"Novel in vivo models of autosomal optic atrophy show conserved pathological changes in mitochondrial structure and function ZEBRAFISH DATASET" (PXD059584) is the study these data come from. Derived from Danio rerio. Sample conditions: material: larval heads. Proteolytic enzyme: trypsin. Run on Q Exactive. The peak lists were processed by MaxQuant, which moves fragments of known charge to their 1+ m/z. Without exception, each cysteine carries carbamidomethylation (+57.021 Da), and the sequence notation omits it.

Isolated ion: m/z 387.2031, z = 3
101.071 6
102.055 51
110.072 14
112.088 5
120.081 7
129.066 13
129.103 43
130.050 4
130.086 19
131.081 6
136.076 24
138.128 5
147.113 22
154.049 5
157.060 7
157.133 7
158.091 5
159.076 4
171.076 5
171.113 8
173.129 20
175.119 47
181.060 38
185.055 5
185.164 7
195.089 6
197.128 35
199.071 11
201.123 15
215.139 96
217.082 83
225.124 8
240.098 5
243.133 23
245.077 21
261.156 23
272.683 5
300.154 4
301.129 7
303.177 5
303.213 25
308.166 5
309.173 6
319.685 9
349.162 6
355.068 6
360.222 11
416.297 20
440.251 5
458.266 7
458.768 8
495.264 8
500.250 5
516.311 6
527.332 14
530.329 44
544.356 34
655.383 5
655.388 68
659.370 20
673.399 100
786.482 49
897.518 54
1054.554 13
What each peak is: 175.119 = y1, 303.213 = y2, 416.297 = y3, 544.356 = y4, 272.683 = y4^2, 673.399 = y5, 786.482 = y6, 458.266 = y7^2, 245.077 = b2, 158.091 = y1-NH3, 527.332 = y4-NH3, 655.388 = y5-H2O, 897.518 = y7-H2O, 217.082 = a2, 215.139 = int(EI-CO), 225.124 = int(EI-H2O), 243.133 = int(EI), 101.071 = immonium Q, 102.055 = immonium E, 112.088 = immonium R-NH3, 458.768 = y7^2 M+1
Candidate sequences: {"DEEIEQIKR": "near certain"}
Modified residues: none
Share of listed intensity explained: 58%
Bonds covered: 7 of 8
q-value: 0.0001
Neutral mass: 1158.587 Da
Order not fixed by the main ion series: D1-E2